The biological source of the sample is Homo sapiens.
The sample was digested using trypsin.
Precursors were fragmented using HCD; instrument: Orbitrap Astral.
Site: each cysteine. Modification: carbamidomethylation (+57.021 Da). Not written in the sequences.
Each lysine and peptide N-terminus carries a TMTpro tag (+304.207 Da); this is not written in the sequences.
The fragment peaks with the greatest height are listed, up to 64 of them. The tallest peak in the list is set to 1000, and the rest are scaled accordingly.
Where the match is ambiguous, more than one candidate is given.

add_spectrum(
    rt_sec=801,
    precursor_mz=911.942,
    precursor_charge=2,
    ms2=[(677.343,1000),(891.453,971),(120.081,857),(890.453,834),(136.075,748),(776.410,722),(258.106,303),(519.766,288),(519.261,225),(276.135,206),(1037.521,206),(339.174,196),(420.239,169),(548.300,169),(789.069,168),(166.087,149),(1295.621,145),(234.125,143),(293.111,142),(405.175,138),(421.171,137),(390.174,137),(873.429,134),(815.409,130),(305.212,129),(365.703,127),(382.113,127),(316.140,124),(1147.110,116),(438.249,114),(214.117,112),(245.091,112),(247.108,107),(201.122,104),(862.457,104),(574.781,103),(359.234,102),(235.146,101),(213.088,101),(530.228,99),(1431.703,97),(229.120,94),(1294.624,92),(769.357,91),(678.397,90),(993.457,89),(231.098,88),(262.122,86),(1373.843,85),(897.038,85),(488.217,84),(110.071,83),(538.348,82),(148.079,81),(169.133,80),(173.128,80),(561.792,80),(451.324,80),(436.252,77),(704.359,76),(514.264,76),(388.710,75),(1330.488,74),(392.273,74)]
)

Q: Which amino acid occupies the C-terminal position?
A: F (phenylalanine).

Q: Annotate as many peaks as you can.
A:
166.09,y1 +F
420.24,b1 +D
548.30,b2 +Q
677.34,b3 +E
776.41,b4 +V
890.45,b5 +N
1037.52,b6 +F
1294.62,b8 +QE
873.43,b5-NH3
862.46,a5
173.13,int. VT-CO
201.12,int. VT
214.12,int. VN
229.12,int. EV
258.11,int. QE
276.14,int. FQ
293.11,int. EY
390.17,int. NFQ
405.18,int. FQE
421.17,int. QEY
120.08,imm F
136.08,imm Y
305.21,tag ion
1295.62,b8 13C

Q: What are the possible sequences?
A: DQEVNFQEYVTF
Posterior probability: 99%

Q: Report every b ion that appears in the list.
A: b1, b2, b3, b4, b5, b6 and b8.

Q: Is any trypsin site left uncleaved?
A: Zero.

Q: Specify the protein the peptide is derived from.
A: Protein S100-A6 (S100A6, P06703), residues 65 to 76.

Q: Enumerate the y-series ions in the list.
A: y1.